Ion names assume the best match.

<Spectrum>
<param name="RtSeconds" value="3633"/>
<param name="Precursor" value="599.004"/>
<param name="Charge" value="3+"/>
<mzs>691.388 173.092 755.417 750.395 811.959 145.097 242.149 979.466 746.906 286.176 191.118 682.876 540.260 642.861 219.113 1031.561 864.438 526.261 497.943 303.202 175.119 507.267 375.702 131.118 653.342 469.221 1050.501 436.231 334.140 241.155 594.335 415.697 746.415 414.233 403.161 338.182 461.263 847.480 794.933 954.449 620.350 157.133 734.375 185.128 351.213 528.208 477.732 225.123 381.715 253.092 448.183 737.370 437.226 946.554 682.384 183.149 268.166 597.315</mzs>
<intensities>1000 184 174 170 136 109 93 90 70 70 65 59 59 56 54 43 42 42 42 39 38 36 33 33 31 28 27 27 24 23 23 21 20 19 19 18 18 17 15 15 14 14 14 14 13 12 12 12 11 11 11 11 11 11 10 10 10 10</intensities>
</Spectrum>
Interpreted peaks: 145.097 is a2; 157.133 is int AL-28; 173.092 is b2; 175.119 is y1; 185.128 is int AL; 191.118 is int AF-28; 219.113 is int AF; 242.149 is int LQ; 268.166 is b3-18; 286.176 is b3; 351.213 is int PPR; 414.233 is b4; 436.231 is y4; 507.267 is y5; 594.335 is y12^2; 620.350 is y6; 642.861 is y13^2; 682.384 is y14-18^2; 682.876 is y14-17^2; 691.388 is y14^2; 746.415 is y15-18^2; 746.906 is y15-17^2; 755.417 is y15^2; 811.959 is y16^2; 847.480 is y17^2; 1031.561 is y11
Putative peptide: TALQPPRPGGVTLAFGGR (near certain)
Molecular formula: C80H131N25O22; Calculated mass: 1793.9901 Da; Matched intensity: 72%; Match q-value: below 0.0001; Protein: Asparaginase (Pden_4244, A1B9W4); Protein positions: 146-163; Organism: Paracoccus denitrificans; Stretches of unproven order: P8-T12, F15-G17

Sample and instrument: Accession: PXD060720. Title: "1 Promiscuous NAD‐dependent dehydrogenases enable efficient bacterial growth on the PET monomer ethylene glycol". Derived from Paracoccus denitrificans SD1. Experimental condition: material: cells. Proteins were proteolysed with trypsin. Instrument and fragmentation method: Orbitrap Exploris 480, HCD.